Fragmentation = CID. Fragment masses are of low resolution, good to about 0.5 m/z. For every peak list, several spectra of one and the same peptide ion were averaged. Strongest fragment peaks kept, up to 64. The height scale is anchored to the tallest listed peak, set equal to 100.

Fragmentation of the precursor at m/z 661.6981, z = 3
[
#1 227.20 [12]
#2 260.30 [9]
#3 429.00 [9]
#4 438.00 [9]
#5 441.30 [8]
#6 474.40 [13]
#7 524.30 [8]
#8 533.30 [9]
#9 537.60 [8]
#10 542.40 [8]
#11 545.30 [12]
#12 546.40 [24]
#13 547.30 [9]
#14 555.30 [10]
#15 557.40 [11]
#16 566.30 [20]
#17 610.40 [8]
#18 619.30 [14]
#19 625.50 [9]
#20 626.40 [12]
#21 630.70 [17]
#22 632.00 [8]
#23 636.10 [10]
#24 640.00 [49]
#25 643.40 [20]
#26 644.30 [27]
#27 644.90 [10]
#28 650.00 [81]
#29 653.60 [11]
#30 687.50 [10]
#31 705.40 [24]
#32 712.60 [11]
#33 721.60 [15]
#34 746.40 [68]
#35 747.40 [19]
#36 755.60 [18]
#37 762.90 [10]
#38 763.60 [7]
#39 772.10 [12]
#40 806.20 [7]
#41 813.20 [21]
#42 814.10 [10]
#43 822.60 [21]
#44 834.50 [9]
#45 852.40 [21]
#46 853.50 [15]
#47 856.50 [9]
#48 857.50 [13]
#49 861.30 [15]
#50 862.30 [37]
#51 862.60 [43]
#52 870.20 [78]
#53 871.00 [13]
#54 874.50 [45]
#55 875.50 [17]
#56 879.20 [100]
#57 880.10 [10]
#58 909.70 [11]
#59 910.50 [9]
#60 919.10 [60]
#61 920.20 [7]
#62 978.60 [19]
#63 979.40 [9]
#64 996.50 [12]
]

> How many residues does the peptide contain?
The peptide is 18 residues long.

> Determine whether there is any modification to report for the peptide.
None to report.

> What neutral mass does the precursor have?
The value is 1982.072 Da, the product of (m/z − 1.00728) and 3.

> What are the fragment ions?
| m/z | ion |
|---|---|
| 260.30 | y2 |
| 474.40 | y4 |
| 545.30 | y5 |
| 746.40 | y7 |
| 874.50 | y8 |
| 537.60 | y10(2+) |
| 566.30 | y11(2+) |
| 640.00 | y12(2+) |
| 721.60 | y13(2+) |
| 772.10 | y14(2+) |
| 822.60 | y15(2+) |
| 879.20 | y16(2+) |
| 227.20 | b2 |
| 441.30 | b4 |
| 542.40 | b5 |
| 705.40 | b6 |
| 852.40 | b7 |
| 996.50 | b9 |
| 555.30 | b10(2+) |
| 619.30 | b11(2+) |
| 755.60 | b14(2+) |
| 813.20 | b15(2+) |
| 862.60 | b16(2+) |
| 919.10 | b17(2+) |
| 856.50 | y8-18 |
| 524.30 | b5-18 |
| 834.50 | b7-18 |
| 747.40 | y7 M+1 |
| 875.50 | y8 M+1 |

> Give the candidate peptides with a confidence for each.
LILTTYFGSLQSNADVLK
Estimated confidence: firm

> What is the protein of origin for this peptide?
Probable 5-methyltetrahydropteroyltriglutamate--homocysteine methyltransferase (met26, Q9UT19), residues 243 to 260.

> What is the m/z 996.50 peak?
m/z 996.50 = b9; the first 9 residues (LILTTYFGS), charge 1+.